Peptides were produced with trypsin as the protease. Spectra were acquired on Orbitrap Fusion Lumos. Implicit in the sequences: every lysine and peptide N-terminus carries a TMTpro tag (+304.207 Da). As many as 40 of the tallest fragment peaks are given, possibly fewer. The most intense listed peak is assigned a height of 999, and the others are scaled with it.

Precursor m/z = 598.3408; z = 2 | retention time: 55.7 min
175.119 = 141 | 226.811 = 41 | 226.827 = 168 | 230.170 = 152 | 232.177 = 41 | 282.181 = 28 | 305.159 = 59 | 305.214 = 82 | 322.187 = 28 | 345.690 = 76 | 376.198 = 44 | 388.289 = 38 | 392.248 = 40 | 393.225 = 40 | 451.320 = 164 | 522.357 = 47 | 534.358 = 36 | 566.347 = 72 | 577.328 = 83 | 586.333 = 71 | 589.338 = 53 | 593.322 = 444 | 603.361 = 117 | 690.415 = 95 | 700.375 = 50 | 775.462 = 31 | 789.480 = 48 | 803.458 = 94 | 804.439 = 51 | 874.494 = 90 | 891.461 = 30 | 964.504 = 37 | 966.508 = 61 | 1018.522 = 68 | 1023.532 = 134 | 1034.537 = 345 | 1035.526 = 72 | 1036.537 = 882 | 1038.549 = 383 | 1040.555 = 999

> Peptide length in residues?
The peptide is 8 residues long.

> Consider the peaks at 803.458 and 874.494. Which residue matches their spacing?
Delta = 71.036; match: alanine (A) (residue mass 71.037).

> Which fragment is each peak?
y1 +R 175.119
y2 +F 322.187
y3 +A 393.225
y5 +PL 603.361
y7 +SN 804.439
b1 +S 392.248
b3 +SN 593.322
b5 +PL 803.458
b6 +A 874.494
y2-NH3 305.159
y3-NH3 376.198
y5-NH3 586.333
y6-NH3 700.375
a5 775.462
precursor-H2O²⁺ 589.338
internal PLA 282.181
cleaved tag 305.214

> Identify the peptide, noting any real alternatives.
{"SSNPLAFR": 0.99}

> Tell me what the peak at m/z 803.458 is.
The ion b5 gives the peak at m/z 803.458; it corresponds to the first 5 residues (SSNPL), charge 1+.

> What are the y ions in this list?
y1, y2, y3, y5 and y7.

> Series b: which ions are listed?
b1, b3, b5 and b6.

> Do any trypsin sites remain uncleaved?
No site was missed.